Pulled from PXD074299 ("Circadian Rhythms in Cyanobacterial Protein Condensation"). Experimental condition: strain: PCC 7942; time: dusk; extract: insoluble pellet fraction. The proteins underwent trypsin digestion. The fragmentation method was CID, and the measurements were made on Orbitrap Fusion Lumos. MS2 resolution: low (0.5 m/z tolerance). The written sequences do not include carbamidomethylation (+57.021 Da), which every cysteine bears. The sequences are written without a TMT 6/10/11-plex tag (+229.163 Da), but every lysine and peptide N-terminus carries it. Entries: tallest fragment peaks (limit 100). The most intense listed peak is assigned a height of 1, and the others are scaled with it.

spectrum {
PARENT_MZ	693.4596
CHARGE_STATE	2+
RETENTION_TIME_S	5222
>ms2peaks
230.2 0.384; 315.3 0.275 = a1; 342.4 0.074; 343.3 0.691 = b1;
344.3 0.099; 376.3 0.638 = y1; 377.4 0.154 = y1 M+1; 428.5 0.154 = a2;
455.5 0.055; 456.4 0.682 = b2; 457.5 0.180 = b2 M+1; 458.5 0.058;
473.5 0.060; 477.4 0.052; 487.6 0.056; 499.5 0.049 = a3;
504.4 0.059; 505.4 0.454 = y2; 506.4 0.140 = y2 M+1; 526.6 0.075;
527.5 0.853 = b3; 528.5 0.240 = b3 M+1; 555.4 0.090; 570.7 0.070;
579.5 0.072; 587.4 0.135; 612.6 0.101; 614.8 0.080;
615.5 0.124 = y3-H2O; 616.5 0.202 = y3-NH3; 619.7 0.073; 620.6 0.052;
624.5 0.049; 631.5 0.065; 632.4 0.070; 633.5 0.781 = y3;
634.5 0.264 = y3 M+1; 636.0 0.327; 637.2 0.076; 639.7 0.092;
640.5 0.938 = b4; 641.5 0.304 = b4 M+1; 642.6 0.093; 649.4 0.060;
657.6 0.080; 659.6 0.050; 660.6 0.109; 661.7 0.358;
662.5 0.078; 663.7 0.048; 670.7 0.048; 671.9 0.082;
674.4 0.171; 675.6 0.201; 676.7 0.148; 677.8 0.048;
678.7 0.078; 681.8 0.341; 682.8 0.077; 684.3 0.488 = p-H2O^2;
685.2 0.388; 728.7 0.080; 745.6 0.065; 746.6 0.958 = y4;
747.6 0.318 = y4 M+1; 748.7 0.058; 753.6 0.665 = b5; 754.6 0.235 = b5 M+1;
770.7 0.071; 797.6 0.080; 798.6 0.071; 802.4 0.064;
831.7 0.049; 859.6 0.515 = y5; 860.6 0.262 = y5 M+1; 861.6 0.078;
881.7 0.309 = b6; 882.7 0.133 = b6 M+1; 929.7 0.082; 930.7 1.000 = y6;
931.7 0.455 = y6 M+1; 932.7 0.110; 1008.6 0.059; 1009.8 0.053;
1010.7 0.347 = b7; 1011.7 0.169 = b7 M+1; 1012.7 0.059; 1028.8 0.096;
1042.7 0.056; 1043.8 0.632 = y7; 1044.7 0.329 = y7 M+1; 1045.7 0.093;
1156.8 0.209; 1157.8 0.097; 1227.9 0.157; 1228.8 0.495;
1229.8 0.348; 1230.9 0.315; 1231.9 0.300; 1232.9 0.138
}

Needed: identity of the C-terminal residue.
That is lysine (K).

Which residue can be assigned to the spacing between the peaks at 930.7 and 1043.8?
A residue mass of 113.1, that of leucine or isoleucine (L/I), matches the observed gap of 113.1.

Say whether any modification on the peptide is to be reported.
Modifications to report: none.

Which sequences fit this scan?
1. LIALLQEK [0.99]

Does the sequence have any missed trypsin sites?
None present.